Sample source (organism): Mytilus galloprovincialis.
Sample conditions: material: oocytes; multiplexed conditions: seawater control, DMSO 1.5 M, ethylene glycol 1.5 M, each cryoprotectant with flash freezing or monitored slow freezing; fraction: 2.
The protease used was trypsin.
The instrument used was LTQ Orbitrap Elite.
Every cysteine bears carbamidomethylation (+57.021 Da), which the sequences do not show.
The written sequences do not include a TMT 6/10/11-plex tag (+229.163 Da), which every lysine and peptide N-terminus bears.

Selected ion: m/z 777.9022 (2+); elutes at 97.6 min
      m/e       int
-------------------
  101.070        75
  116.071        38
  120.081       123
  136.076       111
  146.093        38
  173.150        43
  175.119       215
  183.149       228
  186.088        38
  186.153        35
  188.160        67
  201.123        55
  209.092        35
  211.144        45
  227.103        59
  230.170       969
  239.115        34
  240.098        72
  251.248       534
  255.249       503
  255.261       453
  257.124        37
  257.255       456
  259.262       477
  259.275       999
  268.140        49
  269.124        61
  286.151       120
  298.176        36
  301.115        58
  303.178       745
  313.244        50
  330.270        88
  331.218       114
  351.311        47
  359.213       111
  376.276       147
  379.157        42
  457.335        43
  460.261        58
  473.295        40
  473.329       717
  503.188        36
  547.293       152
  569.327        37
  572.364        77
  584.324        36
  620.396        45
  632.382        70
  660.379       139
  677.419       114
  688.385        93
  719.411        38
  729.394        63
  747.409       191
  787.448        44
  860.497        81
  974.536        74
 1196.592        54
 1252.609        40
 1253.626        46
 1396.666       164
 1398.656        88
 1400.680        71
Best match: ETSLSLNYDQR, 0.99
Mass error: +0.6 ppm
Cleavages seen: 9 of 10
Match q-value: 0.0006
Measured neutral mass: 1553.790 Da
Order not shown by the fragments: Y8-D9
Assigned peaks: 101.070 is immonium Q; 136.076 is immonium Y; 175.119 is y1; 230.170 is tag ion; 286.151 is y2-17; 303.178 is y2; 331.218 is a1; 359.213 is b1; 460.261 is b2; 547.293 is b3; 632.382 is a4; 660.379 is b4; 719.411 is a5; 729.394 is b5-18; 747.409 is b5; 860.497 is b6; 974.536 is b7; 1196.592 is y10